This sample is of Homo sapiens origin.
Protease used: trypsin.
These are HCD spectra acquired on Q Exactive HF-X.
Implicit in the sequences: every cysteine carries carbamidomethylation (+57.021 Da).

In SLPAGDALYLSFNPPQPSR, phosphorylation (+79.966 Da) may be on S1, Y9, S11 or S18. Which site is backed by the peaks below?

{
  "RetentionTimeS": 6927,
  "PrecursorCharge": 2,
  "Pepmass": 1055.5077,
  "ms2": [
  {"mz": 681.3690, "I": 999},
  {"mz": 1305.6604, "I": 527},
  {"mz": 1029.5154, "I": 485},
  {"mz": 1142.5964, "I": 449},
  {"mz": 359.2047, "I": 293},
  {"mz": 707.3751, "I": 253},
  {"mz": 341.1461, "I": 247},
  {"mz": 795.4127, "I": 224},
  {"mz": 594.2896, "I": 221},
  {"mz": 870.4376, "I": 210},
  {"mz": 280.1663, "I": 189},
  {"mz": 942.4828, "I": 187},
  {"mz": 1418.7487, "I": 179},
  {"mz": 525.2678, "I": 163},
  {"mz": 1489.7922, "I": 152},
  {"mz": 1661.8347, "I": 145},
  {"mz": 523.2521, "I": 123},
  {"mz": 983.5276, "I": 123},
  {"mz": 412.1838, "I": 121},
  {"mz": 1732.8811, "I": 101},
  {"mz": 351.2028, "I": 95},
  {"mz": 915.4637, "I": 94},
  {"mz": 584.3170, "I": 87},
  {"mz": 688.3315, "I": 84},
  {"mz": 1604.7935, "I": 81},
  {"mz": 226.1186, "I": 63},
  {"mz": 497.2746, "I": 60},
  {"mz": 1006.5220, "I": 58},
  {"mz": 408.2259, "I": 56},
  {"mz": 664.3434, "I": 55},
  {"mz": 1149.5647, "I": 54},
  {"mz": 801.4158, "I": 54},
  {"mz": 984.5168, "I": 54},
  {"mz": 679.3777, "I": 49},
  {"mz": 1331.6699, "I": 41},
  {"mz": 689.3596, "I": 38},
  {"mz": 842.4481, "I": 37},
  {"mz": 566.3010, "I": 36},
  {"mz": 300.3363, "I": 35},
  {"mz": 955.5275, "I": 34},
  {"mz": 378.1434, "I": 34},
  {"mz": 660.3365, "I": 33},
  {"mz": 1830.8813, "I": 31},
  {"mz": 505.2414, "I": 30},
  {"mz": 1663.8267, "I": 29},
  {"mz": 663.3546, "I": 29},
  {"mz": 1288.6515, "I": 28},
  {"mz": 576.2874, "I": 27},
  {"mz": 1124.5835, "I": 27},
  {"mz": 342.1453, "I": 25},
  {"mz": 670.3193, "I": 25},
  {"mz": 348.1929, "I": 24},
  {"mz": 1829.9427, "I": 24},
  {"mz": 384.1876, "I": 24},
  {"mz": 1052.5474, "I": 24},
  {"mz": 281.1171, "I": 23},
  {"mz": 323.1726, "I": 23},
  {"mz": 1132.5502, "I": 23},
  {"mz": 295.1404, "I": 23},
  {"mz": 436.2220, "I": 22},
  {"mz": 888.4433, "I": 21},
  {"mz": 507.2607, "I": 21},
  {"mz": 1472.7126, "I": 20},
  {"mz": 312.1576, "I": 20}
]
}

S1 bears the modification, and the peptide is S[Phospho]LPAGDALYLSFNPPQPSR. The ions y11 at 1305.6604, y12 at 1418.7487 and y13 at 1489.7922 fit S1 and not Y9. What is seen for y9 at 1029.5154, y10 at 1142.5964 and y11 at 1305.6604 fits S1 and does not fit S11. Fits S1, not S18: y6 at 681.3690, y9 at 1029.5154 and y11 at 1305.6604.

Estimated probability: 99%
Ion assignments: 359.20 -> y3 | 584.32 -> y5 | 681.37 -> y6 | 795.41 -> y7 | 942.48 -> y8 | 1029.52 -> y9 | 1142.60 -> y10 | 1305.66 -> y11 | 1418.75 -> y12 | 1489.79 -> y13 | 1661.83 -> y15 | 1732.88 -> y16 | 915.46 -> y17 2+ | 378.14 -> b3 | 566.30 -> y5-H2O | 663.35 -> y6-H2O | 664.34 -> y6-NH3 | 1124.58 -> y10-H2O | 280.17 -> b3-H3PO4 | 351.20 -> b4-H3PO4 | 408.23 -> b5-H3PO4 | 523.25 -> b6-H3PO4 | 594.29 -> b7-H3PO4 | 707.38 -> b8-H3PO4 | 870.44 -> b9-H3PO4 | 983.53 -> b10-H3PO4 | 1331.67 -> b13-H3PO4 | 1006.52 -> p-H3PO4 2+ | 226.12 -> internal-PQ | 323.17 -> internal-PPQ | 341.15 -> internal-PAGD | 348.19 -> internal-ALY | 412.18 -> internal-PAGDA | 507.26 -> internal-PPQPS | 525.27 -> internal-PAGDAL